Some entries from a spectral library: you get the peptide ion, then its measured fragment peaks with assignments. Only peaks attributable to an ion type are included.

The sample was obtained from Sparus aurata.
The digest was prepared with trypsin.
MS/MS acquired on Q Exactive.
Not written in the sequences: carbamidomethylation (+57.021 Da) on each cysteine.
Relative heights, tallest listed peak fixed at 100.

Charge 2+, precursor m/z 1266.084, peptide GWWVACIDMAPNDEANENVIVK
[
244.107/27 [b2];
357.192/7 [internal WVA];
389.148/9 [internal CID];
430.187/73 [b3];
527.206/7 [internal PNDEA];
529.256/9 [b4];
572.375/13 [y5];
600.290/19 [b5];
815.460/15 [y7];
1015.539/13 [y9];
1324.630/11 [y12-NH3];
1341.662/100 [y12];
1412.695/35 [y13];
1543.753/14 [y14];
1544.748/18 [y14 13C];
1658.770/25 [y15];
1771.865/11 [y16]
]
Probability: 99%